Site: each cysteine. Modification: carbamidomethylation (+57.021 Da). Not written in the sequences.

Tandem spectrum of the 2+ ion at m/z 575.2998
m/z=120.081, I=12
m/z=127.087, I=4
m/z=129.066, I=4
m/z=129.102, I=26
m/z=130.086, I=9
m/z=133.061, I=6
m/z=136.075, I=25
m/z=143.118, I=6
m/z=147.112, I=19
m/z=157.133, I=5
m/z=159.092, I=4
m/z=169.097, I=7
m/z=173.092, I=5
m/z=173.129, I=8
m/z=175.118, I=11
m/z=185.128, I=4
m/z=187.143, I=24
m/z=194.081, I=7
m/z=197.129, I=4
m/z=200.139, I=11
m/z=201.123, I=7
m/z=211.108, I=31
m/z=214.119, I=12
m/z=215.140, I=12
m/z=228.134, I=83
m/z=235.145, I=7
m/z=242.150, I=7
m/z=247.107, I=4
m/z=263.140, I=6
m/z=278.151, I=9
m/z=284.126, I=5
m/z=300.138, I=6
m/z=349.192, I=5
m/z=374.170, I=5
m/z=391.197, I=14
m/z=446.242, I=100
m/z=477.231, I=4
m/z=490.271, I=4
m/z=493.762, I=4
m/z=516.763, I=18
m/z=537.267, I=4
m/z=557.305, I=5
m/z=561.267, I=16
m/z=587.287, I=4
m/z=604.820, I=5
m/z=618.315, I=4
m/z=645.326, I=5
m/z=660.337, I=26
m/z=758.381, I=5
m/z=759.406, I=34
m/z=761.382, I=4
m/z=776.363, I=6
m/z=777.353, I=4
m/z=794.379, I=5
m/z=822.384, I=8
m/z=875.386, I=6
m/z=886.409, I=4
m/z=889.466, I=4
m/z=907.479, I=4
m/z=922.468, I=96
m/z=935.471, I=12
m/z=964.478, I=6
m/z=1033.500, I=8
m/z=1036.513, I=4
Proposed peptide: VQYVVDPAMK (very high)
Mods: none; Elemental formula: C52H84N12O15S; Calculated mass: 1148.5900 Da; Error: -4.3 ppm; Backbone bonds with an ion: 8 of 9; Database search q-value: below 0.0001; Measured neutral mass: 1148.585 Da; Residues the ladder does not order: V1-Q2
Matched peaks: y1+ = 147.112; y2+ = 278.151; y3+ = 349.192; y4+ = 446.242; y5+ = 561.267; y6+ = 660.337; y7+ = 759.406; y8+ = 922.468; b2+ = 228.134; b3+ = 391.197; y1-H2O+ = 129.102; y1-NH3+ = 130.086; y9-NH3+ = 1033.500; y9-H2O++ = 516.763; b2-NH3+ = 211.108; b3-NH3+ = 374.170; a2+ = 200.139; internal-PA = 169.097; internal-YV-CO = 235.145; internal-YV = 263.140; internal-DPA = 284.126; internal-PAM = 300.138; internal-YVVD = 477.231; immonium Y = 136.075

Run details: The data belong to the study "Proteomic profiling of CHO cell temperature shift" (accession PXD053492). Sample organism: Cricetulus griseus. The study asks how lowering culture temperature changes the proteome of a monoclonal antibody-producing CHO-K1 cell line. Shake-flask cultures were grown at 37 °C, and after 48 h some flasks were shifted to 31 °C while the others stayed at 37 °C. Cells were sampled for label-free LC-MS/MS proteomics. Cells were lysed in RIPA buffer with sonication, then digested with trypsin by semi-automated SP3. Peptides were separated by nano C18 reversed-phase LC with a 150 min gradient and analysed by Orbitrap DDA (top 20 HCD) in positive mode. Recorded for this sample: strain: CHO-K1 (monoclonal antibody producing); material: cells; medium: SFM-II; treatment: 37 °C (no shift). Proteins were proteolysed with trypsin. The spectra come from Orbitrap Eclipse, and fragmentation was by HCD.